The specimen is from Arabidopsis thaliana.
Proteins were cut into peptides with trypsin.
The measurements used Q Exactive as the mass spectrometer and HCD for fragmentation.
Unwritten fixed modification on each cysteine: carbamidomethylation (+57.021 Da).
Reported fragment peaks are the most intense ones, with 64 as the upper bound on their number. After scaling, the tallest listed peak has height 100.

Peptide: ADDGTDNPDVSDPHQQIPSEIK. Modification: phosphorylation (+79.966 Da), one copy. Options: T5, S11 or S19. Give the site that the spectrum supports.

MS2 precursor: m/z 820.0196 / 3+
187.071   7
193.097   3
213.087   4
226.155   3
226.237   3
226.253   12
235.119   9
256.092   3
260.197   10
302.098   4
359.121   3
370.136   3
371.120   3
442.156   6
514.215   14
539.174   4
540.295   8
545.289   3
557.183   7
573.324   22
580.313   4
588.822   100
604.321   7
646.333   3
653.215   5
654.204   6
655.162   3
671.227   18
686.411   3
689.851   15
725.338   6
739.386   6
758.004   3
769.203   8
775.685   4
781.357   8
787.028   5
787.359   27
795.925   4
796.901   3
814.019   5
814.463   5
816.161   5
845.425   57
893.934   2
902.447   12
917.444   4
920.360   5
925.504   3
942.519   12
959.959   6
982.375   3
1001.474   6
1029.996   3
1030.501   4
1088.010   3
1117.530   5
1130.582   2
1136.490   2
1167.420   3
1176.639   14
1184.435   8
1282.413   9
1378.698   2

y12(2+) at 689.851, y15(2+) at 845.425 and y16(2+) at 902.447 can be matched with the modification on T5, but not with it on S11. A modification at T5 accounts for y5 at 573.324, y10(2+) at 588.822 and y15(2+) at 845.425, whereas one at S19 does not. The site is T5, and the peptide is written ADDGT[Phospho]DNPDVSDPHQQIPSEIK.

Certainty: very high, 99%
Marked peaks:
mz,ion
260.20,y2
573.32,y5
686.41,y6
814.46,y7
942.52,y8
540.30,y9(2+)
1176.64,y10
588.82,y10(2+)
646.33,y11(2+)
1378.70,y12
689.85,y12(2+)
739.39,y13(2+)
796.90,y14(2+)
845.43,y15(2+)
902.45,y16(2+)
959.96,y17(2+)
1136.49,y20(2+)
187.07,b2
302.10,b3
359.12,b4
655.16,b6
769.20,b7
1282.41,b12
925.50,y8-NH3
580.31,y10-NH3(2+)
893.93,y16-NH3(2+)
1001.47,y18-H3PO4(2+)
1030.00,y19-H3PO4(2+)
442.16,b5-H3PO4
557.18,b6-H3PO4
671.23,b7-H3PO4
982.38,b10-H3PO4
1184.44,b12-H3PO4
787.36,p-H3PO4(3+)
814.02,p-H2O(3+)
213.09,PD internal
235.12,PH internal
514.22,PDVSD internal
604.32,PHQQI internal
1030.50,y19-H3PO4(2+)+i